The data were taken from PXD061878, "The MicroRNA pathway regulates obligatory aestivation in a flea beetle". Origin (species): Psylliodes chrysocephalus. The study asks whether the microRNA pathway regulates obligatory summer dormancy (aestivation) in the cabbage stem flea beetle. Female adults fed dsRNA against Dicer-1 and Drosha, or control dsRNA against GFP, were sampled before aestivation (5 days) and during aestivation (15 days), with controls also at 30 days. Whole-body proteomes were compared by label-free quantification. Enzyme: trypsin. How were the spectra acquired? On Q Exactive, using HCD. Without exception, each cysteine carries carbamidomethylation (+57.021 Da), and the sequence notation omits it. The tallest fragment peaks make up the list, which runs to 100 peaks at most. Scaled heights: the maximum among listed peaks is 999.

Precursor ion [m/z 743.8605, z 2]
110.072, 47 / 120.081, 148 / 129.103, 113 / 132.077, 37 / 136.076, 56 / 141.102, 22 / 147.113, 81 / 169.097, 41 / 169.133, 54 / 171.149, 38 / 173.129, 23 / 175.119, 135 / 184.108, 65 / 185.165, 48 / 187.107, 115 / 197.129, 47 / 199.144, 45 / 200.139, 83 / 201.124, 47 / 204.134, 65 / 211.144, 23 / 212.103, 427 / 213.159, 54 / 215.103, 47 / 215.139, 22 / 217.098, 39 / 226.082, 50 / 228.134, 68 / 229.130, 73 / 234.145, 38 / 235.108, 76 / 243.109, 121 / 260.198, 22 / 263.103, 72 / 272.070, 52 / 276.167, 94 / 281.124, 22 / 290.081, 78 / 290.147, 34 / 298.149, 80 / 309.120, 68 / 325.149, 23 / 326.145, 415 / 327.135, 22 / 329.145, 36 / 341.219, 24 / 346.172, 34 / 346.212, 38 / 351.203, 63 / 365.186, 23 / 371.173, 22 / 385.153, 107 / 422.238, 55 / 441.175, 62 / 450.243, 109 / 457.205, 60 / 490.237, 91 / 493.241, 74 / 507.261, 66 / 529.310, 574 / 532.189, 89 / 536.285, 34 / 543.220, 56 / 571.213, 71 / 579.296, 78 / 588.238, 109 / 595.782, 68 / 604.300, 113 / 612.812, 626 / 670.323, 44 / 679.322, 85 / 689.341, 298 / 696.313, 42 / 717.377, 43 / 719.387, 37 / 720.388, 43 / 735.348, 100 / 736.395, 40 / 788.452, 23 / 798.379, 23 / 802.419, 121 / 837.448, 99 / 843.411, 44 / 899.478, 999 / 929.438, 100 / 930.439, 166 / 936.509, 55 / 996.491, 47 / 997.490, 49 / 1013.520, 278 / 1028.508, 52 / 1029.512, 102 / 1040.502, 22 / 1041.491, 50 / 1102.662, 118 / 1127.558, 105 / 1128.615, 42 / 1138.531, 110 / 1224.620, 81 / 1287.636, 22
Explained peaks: imm F = 120.08, VT-CO internal = 173.13, y1 = 175.12, PN-CO internal = 184.11, VT internal = 201.12, PL internal = 211.14, PN internal = 212.10, a2 = 235.11, b2 = 263.10, y2 = 276.17, PNN internal = 326.15, PLC internal = 371.17, DPNN internal = 441.18, y8++ = 450.24, y9++ = 507.26, y5 = 529.31, PNNPL internal = 536.29, b5-NH3 = 571.21, b5 = 588.24, y11-NH3++ = 604.30, y11++ = 612.81, y12++ = 670.32, y6 = 689.34, PNNPLC internal = 696.31, parent-NH3++ = 735.35, b7 = 798.38, y7 = 802.42, y8 = 899.48, y9-NH3 = 996.49, y9-NH3 M+1 = 997.49, y9 = 1013.52, y10 = 1127.56, y11 = 1224.62
Rank 1: FDPNNPLCPGVTR
Reliability: secure
Modified residues: only the fixed ones; Chemical formula: C64H99N19O20S; Explained intensity: 58%; Bond coverage: 10 of 12; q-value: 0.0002; Protein match: Galactose-1-phosphate uridylyltransferase (PSYICH_LOCUS6578, A0A9P0GD81); Protein positions: 51-63; Organism: Psylliodes chrysocephalus